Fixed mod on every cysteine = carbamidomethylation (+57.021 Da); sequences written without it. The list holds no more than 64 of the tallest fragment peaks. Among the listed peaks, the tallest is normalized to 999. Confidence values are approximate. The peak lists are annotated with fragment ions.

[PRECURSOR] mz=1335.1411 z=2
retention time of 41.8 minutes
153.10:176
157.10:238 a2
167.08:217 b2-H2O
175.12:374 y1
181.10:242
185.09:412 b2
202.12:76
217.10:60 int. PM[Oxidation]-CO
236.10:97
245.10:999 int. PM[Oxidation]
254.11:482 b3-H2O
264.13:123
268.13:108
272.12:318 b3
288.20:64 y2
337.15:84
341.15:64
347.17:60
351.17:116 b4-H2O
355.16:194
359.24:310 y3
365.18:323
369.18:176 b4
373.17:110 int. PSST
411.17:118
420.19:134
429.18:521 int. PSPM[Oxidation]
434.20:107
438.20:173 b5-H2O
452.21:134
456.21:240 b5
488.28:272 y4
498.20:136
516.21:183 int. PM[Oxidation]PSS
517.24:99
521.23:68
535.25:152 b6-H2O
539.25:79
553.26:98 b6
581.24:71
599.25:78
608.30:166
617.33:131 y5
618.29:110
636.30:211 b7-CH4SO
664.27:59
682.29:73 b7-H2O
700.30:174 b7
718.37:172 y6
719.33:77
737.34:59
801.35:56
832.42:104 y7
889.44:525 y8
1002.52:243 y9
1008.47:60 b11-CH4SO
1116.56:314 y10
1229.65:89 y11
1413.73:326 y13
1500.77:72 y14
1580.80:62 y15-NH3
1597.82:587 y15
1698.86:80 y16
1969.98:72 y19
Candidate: PSSPSPM[Oxidation]PSSTPSPSLNLGNTEEAIR
Reliability: 0.98
Chemical formula: C111H181N31O43S; Theoretical neutral mass: 2668.2650 Da; Share of listed intensity explained: 74%; Backbone bonds with an ion: 21 of 25; Taxon: Homo sapiens

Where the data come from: The sample was prepared from Homo sapiens. Conditions of this sample: clinical group: histologically normal; time: adult; material: platelets; extract: SDS-PAGE gel protein fractionation; method: gel fractionation, LTQ Orbitrap Velos; fraction: 29. The peptides come from proteins digested with trypsin. Fragmentation used: HCD.